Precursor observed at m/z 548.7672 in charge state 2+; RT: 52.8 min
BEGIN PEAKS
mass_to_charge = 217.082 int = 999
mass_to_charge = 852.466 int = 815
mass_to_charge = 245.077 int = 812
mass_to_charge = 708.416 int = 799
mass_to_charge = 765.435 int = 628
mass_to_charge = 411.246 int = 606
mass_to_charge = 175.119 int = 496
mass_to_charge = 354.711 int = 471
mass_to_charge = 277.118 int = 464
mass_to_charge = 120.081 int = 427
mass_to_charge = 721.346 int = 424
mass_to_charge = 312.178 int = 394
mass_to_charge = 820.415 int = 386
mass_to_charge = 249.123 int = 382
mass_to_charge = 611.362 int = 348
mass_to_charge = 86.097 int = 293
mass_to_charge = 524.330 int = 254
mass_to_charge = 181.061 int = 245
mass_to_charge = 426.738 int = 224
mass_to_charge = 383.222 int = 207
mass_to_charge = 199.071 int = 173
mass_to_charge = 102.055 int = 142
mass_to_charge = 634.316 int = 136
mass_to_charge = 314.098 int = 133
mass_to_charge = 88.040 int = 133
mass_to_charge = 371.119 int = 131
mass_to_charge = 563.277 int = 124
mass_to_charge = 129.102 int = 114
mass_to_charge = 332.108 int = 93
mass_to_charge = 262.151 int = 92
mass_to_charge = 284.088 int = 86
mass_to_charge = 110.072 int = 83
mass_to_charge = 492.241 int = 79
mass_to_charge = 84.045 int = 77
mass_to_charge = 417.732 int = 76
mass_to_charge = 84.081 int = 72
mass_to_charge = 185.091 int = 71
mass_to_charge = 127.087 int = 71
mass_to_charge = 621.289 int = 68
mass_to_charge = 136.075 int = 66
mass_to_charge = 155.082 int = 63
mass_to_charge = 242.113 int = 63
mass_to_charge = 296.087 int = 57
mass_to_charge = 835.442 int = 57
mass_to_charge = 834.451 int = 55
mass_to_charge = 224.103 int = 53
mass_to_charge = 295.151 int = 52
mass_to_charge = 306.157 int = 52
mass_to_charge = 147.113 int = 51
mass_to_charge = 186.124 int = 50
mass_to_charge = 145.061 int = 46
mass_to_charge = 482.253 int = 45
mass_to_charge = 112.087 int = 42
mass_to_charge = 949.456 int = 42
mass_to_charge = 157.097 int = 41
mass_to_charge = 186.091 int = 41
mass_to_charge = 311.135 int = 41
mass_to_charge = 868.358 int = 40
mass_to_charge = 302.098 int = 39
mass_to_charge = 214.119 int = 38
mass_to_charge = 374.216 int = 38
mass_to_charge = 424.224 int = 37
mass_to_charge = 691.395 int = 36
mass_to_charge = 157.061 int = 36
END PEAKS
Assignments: 175.119 -> y1 | 262.151 -> y2 | 492.241 -> y4 | 563.277 -> y5 | 634.316 -> y6 | 721.346 -> y7 | 820.415 -> y8 | 949.456 -> y9 | 277.118 -> b2 | 249.123 -> a2 | 84.045 -> imm(E-H2O) | 102.055 -> imm(E) | 112.087 -> imm(R-NH3) | 120.081 -> imm(F)
First choice: FQ(deam)VSAATESR, probability 0.99
Modified residues: deamidation on Q2 | Calculated monoisotopic mass: 1095.5197 Da | Bond coverage: 8 of 9 | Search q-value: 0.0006 | From protein: Ankyrin-2 (Ank2, Q8C8R3) | Protein positions: 2021-2030 | Taxon: Mus musculus | Neutral mass: 1095.520 Da | Order taken from the database: T7-E8

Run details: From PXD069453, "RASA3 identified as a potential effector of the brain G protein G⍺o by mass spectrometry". The sample was taken from Mus musculus. Conditions of this sample: material: whole brain lysate immunoprecipitate; treatment: anti-Gαo IP, GTPγS; dose: 100 µM nucleotide; extract: gel plug in-gel tryptic digest. The protein sample was treated with trypsin for digestion. Spectra were acquired on Q Exactive Plus.